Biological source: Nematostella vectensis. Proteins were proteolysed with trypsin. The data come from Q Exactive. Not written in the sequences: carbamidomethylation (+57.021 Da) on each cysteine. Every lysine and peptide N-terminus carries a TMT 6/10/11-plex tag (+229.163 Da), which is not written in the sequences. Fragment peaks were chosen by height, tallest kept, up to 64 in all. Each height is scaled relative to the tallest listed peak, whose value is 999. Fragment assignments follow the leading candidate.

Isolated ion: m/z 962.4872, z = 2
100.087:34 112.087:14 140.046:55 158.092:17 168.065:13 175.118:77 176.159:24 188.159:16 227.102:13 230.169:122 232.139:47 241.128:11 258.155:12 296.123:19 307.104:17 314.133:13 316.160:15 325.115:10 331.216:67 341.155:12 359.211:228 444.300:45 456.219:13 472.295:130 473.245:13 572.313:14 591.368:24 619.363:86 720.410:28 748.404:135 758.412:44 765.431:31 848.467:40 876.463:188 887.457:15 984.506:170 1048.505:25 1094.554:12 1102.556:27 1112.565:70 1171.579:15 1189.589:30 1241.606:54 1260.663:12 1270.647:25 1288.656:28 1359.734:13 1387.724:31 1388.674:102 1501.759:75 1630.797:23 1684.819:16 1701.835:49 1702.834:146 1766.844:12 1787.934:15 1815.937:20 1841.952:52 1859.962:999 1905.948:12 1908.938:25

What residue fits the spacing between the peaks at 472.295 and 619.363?
Subtraction gives 147.068, which matches the residue mass of phenylalanine (F) (147.068).

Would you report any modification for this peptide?
Yes, as follows: oxidation on M13.

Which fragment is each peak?
y1 175.118
y9 1048.505
b1 359.211
b2 472.295
b3 619.363
b4 748.404
b5 876.463
b7 1102.556
b8 1189.589
b9 1288.656
b10 1387.724
b11 1501.759
y1-NH3 158.092
y2-CH4SO 258.155
y4-CH4SO 473.245
y5-CH4SO 572.313
y7-CH4SO 758.412
y8-CH4SO 887.457
y9-CH4SO 984.506
y10-CH4SO 1112.565
y11-CH4SO 1241.606
y12-CH4SO 1388.674
b8-H2O 1171.579
b9-H2O 1270.647
a1 331.216
a2 444.300
a3 591.368
a4 720.410
a5 848.467
a9 1260.663
a10 1359.734
int PES-H2O 296.123
int PES 314.133
immonium R-NH3 112.087
intact tag 230.169

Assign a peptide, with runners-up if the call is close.
EIFEQPESVVNTM[Oxidation]R
Confidence: 99%

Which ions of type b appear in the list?
b1, b2, b3, b4, b5, b7, b8, b9, b10 and b11.

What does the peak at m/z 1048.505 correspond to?
That's y9 at m/z 1048.505, in other words the last 9 residues (PESVVNTMR), charge 1+.

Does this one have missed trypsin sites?
Count: 0.

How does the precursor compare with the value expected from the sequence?
Theory gives m/z 962.4878; the error is then -0.6 ppm.